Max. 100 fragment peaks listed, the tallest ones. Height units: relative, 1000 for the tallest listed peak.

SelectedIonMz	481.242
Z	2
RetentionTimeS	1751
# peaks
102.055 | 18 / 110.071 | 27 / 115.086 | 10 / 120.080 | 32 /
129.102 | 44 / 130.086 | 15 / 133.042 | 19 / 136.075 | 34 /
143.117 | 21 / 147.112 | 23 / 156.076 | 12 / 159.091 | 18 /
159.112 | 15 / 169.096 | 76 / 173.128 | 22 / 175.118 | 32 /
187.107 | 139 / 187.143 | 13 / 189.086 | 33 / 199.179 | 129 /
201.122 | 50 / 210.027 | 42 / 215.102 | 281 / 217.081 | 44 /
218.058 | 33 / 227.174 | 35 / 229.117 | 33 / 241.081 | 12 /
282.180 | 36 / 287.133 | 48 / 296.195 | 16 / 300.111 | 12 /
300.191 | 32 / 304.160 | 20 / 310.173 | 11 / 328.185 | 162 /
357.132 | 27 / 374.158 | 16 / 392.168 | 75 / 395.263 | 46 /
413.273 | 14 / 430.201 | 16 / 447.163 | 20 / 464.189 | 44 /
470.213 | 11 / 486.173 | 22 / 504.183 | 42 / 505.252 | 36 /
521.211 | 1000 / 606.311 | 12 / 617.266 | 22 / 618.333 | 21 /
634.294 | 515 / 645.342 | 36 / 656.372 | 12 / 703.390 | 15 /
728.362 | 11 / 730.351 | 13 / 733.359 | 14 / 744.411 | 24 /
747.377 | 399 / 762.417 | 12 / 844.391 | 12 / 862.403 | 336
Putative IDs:
- VDLIGC(cam)RE, firm, 99%
PTMs: carbamidomethylation on C6; Explained intensity: 78%; Cleavages seen: 6 of 7; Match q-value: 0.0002; From protein: Uncharacterized protein LOC116291022 (LOC116291022, A0A6P8HMX1); Protein positions: 160-167; Neutral mass: 960.469 Da; Stretches of unproven order: R7-E8
Interpreted peaks:
102.055 immonium E
133.042 immonium C(cam)
187.107 a2
199.179 LI-CO internal
201.122 DL-CO internal
215.102 b2
218.058 GC(cam) internal
227.174 LI internal
229.117 DL internal
287.133 y2-NH3
300.191 a3
304.160 y2
310.173 b3-H2O
328.185 b3
374.158 GC(cam)R internal
447.163 y3-NH3
464.189 y3
504.183 y4-NH3
521.211 y4
617.266 y5-NH3
634.294 y5
730.351 y6-NH3
747.377 y6
844.391 y7-H2O
862.403 y7

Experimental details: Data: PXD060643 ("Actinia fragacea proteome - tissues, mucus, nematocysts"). The sample was obtained from Actinia fragacea. Conditions of this sample: extract: SDT buffer protein extract, trypsin digest. Digest: trypsin. What were the spectra measured on? Q Exactive HF.